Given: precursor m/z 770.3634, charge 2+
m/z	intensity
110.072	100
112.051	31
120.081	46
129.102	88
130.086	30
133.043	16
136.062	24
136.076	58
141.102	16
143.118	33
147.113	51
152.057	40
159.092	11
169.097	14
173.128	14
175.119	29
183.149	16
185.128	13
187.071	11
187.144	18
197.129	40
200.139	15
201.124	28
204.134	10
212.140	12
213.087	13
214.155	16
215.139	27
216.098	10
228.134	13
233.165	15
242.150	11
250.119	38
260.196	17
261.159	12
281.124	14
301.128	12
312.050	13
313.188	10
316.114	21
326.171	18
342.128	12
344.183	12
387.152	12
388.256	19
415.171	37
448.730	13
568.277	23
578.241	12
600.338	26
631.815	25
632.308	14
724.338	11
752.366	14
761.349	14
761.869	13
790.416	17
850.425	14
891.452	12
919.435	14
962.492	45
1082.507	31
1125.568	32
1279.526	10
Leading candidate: (+57.02)-GYHYATC(+57.02)LEGALK [moderate]
Measured neutral mass: 1538.712 Da
Interpreted peaks: 110.072 -> immonium H, 129.102 -> y1-H2O, 130.086 -> y1-NH3, 133.043 -> immonium C(cam), 136.076 -> immonium Y, 147.113 -> y1, 242.150 -> internal GAL, 250.119 -> a2, 260.196 -> y2, 388.256 -> y4, 415.171 -> b3, 578.241 -> b4, 631.815 -> y11^2, 761.349 -> precursor-H2O^2, 790.416 -> y7, 891.452 -> y8, 962.492 -> y9, 1125.568 -> y10

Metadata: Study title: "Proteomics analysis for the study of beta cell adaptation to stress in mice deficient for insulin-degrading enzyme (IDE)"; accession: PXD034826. This sample is of Mus musculus origin. Recorded for this sample: strain: NOD; material: pancreatic islets. Proteins were subjected to digestion with trypsin. The mass spectrometer used for acquisition was timsTOF. Fragment peaks have been charge-reduced to 1+ wherever their charge could be determined.